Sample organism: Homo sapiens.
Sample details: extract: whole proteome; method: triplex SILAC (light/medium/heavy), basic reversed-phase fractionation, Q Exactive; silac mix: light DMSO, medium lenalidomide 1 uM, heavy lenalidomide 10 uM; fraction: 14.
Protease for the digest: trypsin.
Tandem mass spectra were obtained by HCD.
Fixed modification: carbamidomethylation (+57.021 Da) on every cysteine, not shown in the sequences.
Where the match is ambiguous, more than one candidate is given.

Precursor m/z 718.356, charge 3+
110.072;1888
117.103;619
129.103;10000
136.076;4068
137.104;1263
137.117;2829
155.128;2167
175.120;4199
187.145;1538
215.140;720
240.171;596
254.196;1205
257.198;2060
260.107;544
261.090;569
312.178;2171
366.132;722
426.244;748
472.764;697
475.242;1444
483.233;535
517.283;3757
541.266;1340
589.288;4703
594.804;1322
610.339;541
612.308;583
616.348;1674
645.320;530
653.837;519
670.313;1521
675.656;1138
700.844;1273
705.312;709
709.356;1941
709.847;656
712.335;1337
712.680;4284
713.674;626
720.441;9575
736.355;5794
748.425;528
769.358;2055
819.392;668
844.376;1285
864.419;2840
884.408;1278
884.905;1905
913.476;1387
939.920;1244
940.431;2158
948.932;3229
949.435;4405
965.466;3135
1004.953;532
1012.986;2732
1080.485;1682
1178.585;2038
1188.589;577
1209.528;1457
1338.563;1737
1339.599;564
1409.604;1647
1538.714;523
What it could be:
#1 KKEMVKAEEDTQFNYHR (confidence 99%)
Modified residues: none
Molecular formula: C93H145N27O30S
Monoisotopic mass: 2152.0371 Da
Backbone bonds with an ion: 16 of 16
From protein: Structural maintenance of chromosomes protein 1A (SMC1A, Q14683)
Location: 172-188
What each peak is:
ion	m/z
Imm-H	110.072
b2²⁺	129.103
Imm-Y	136.076
y1	175.120
b2-NH3	240.171
b2	257.198
int(EM)	261.090
y2	312.178
b8²⁺	472.764
y3	475.242
y7²⁺	483.233
b4	517.283
y4	589.288
b10²⁺	594.804
b5	616.348
b11²⁺	645.320
y16³⁺	675.656
b12-NH3²⁺	700.844
y11²⁺	705.312
b12²⁺	709.356
p-NH3³⁺	712.680
y5	736.355
y12²⁺	769.358
y6	864.419
y14²⁺	884.408
y14²⁺+i	884.905
y15-H2O²⁺	939.920
y15-NH3²⁺	940.431
y15²⁺	948.932
y15²⁺+i	949.435
y7	965.466
y16²⁺	1012.986
y8	1080.485
b10	1188.589
y9	1209.528
y10	1338.563
y11	1409.604